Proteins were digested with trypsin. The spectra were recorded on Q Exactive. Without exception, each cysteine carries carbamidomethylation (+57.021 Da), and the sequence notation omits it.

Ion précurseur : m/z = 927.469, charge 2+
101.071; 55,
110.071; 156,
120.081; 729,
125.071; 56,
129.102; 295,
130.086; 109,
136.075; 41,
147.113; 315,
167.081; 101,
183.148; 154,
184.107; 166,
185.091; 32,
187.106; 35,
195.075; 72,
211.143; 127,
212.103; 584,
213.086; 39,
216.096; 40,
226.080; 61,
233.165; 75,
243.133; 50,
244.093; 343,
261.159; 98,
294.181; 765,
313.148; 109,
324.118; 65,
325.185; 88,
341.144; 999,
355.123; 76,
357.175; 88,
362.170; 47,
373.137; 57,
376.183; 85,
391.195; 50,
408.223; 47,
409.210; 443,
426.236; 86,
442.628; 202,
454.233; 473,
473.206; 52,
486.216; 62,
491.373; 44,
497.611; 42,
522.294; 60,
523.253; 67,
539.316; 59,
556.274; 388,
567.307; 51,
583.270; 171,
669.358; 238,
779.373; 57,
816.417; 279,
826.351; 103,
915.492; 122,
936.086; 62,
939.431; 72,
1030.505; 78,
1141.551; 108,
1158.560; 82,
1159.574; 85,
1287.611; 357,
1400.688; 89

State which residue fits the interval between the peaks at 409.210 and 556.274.
It works out to 147.064, which fits phenylalanine (F) (residue mass 147.068).

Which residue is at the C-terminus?
It is lysine (K).

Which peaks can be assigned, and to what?
147.113: y1, 294.181: y2, 409.210: y3, 556.274: y4, 669.358: y5, 816.417: y6, 915.492: y7, 1030.505: y8, 1158.560: y9, 1287.611: y10, 1400.688: y11, 211.143: b2, 325.185: b3, 454.233: b4, 567.307: b5, 939.431: b8, 129.102: y1-H2O, 130.086: y1-NH3, 391.195: y3-H2O, 1141.551: y9-NH3, 183.148: a2, 539.316: a5, 184.107: internal-PN-CO, 212.103: internal-PN, 216.096: internal-NE-CO, 226.080: internal-NE-H2O, 233.165: internal-FL-CO, 243.133: internal-EI, 244.093: internal-NE, 261.159: internal-FL, 341.144: internal-PNE, 357.175: internal-NEI, 362.170: internal-DVF, 376.183: internal-LFD, 408.223: internal-FLF, 486.216: internal-NEIE, 523.253: internal-FLFD, 583.270: internal-PNEIE, 101.071: Imm-Q, 120.081: Imm-F

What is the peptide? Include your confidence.
LPNEIEQDVFLFDFK
ID confidence: high, 99%
Alternative assignments: none in contention

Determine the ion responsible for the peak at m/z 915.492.
m/z 915.492 corresponds to y7, i.e. the last 7 residues (VFLFDFK), charge 1+.

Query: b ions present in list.
b2, b3, b4, b5 and b8.